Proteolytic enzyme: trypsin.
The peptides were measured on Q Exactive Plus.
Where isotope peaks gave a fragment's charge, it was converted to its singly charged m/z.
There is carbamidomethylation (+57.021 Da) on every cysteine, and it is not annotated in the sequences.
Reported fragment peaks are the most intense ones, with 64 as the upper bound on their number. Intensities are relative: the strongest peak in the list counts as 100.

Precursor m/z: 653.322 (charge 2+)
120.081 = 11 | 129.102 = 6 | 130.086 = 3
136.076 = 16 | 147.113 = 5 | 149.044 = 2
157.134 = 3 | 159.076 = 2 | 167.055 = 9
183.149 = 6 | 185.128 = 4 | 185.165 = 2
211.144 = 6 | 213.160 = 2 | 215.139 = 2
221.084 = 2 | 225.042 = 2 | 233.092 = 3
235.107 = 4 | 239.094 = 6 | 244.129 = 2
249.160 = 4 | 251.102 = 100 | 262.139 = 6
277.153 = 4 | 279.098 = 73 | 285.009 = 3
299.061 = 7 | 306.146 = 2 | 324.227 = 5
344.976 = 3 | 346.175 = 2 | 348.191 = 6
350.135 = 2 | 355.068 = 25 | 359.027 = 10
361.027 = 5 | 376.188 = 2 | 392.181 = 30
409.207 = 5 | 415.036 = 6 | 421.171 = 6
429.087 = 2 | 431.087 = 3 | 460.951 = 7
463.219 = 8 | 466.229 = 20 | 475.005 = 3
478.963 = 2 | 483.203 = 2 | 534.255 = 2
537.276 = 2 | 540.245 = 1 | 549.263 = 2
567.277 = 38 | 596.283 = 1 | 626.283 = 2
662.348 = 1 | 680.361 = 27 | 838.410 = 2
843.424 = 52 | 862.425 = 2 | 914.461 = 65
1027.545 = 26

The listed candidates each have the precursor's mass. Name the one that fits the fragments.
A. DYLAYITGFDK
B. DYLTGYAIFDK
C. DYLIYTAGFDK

DYLAYITGFDK, listed as A. Matched b and y ions per candidate: 13 for A, 7 for B and 9 for C.

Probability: 0.99
Peaks accounted for: 120.081 immonium F, 129.102 y1-18, 130.086 y1-17, 136.076 immonium Y, 147.113 y1, 157.134 int. LA-28, 159.076 int. TG, 185.128 int. LA, 215.139 int. IT, 235.107 int. AY, 244.129 y2-18, 249.160 int. YL-28, 251.102 a2, 262.139 y2, 277.153 int. YL, 279.098 b2, 306.146 int. TGF, 348.191 int. YLA, 392.181 b3, 409.207 y3, 421.171 int. TGFD, 463.219 b4, 466.229 y4, 549.263 y5-18, 567.277 y5, 626.283 b5, 662.348 y6-18, 680.361 y6, 843.424 y7, 914.461 y8, 1027.545 y9